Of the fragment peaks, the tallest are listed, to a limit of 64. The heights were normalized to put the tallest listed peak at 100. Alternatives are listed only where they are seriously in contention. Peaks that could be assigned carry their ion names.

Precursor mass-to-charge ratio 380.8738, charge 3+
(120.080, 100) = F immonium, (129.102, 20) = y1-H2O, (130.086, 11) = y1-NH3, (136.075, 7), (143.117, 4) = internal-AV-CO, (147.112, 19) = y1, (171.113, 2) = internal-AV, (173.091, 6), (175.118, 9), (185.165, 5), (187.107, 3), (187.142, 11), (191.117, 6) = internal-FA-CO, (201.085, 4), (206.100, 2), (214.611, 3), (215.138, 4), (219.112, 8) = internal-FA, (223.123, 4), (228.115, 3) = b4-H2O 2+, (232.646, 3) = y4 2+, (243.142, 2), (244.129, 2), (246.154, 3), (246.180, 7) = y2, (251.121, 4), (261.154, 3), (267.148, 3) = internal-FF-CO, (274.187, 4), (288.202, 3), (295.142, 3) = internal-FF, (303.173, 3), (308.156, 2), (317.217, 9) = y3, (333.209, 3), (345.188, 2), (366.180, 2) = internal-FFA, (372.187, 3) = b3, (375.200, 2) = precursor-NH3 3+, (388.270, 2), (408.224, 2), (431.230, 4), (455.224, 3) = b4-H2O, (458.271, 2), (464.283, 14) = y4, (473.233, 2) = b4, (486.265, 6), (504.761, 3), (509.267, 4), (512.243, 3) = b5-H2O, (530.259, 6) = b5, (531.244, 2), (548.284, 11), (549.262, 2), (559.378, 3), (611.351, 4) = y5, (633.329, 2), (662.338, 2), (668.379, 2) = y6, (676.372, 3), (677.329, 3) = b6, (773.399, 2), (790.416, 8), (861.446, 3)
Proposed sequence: KENTGFFAVK
Probability correct: 0.99
Competing matches: -
Modified residues: none
Chemical formula: C53H81N13O15
Theoretical neutral mass: 1139.5975 Da
Precursor mass error: +1.8 ppm
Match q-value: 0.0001
Source protein: Profilin-1 (pfn-1, Q9XW16)
Location: 87-96
Taxon: Caenorhabditis elegans

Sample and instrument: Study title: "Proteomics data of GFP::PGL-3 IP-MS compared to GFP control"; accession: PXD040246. Origin (species): Caenorhabditis elegans. Digested with trypsin. Measured on Orbitrap Exploris 480 (HCD).